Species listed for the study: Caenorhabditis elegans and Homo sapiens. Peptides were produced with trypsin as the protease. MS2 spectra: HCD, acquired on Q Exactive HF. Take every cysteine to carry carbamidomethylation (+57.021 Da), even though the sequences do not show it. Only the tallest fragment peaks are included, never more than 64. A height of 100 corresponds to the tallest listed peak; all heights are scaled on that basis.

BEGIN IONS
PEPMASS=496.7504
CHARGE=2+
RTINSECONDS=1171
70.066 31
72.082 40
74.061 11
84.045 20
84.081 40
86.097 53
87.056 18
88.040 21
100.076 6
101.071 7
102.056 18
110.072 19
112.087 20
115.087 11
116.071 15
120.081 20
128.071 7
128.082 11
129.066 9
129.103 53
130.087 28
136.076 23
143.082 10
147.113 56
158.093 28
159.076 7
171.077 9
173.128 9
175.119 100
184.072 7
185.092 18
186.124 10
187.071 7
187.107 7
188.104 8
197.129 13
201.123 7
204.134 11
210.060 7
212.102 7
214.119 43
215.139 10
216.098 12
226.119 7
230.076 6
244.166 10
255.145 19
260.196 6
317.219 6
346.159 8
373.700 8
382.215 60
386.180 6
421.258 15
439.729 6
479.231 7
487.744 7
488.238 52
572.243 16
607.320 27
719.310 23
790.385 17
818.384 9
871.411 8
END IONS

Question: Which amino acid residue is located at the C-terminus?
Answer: Arginine (R).

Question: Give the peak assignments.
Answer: 72.082 imm(V); 84.045 imm(E-H2O); 87.056 a1; 88.040 imm(D); 102.056 imm(E); 112.087 imm(R-NH3); 120.081 imm(F); 158.093 y1-NH3; 175.119 y1; 230.076 b2; 373.700 y6-NH3^2; 382.215 y6^2; 386.180 b3; 421.258 y3; 439.729 y7^2; 487.744 precursor-H2O^2; 488.238 precursor-NH3^2; 572.243 b5; 607.320 y5; 719.310 b6; 790.385 a7; 818.384 b7

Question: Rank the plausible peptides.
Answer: NDRGEFVR
Assignment confidence: 0.99
Other candidates: nothing close